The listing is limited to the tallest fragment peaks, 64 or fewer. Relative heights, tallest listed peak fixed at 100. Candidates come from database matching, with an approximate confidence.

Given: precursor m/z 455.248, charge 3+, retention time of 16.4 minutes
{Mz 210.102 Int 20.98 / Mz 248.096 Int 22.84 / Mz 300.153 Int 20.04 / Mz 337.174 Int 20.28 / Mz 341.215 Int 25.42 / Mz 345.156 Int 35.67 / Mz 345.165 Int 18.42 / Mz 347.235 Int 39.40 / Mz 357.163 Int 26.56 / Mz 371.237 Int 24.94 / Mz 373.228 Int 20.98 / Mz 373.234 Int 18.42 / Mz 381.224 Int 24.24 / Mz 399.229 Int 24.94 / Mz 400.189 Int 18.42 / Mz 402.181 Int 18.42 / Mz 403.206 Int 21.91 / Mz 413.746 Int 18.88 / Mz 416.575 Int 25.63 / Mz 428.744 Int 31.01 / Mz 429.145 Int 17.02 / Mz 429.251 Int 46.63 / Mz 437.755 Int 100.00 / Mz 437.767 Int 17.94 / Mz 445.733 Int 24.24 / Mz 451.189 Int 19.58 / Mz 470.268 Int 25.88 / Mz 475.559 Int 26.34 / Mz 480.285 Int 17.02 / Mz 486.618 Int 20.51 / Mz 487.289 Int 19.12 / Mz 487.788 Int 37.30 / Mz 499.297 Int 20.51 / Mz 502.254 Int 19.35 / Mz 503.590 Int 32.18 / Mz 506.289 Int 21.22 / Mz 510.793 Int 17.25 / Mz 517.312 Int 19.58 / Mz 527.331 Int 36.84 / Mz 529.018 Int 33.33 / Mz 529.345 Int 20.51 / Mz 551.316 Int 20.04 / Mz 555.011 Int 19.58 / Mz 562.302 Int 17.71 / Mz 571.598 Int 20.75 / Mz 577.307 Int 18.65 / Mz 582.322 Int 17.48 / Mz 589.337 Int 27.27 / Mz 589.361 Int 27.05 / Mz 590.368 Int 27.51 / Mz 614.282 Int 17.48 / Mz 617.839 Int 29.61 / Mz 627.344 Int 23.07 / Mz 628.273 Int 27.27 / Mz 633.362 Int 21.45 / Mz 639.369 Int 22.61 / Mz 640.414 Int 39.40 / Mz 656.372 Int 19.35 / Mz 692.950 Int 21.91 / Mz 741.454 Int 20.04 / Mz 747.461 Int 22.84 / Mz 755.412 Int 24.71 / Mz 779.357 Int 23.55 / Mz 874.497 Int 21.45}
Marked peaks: 347.235 is y3, 373.234 is y7++, 428.744 is y8-H2O++, 437.755 is y8++, 487.289 is y9++, 589.337 is y11++, 589.361 is y5, 617.839 is y12++, 874.497 is y8
Ranking:
1) EGGFVEGVNKKLS (prob. 99%)
Mods: none
Molecular formula: C60H98N16O20
Monoisotopic mass: 1362.7143 Da
Matched intensity: 20%
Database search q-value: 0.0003
Protein match: Bile salt-activated lipase (Cel, Q64285)
Position in protein: 29-41
Taxon: Mus musculus
Stretches of unproven order: G3-F4, G7-V8, N9-K10, K11-S13

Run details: Biological source: Mus musculus. The sample: material: pancreas; extract: endogenous peptide extract. A protease was not used on the sample before the peptides were measured. Which instrument? timsTOF HT.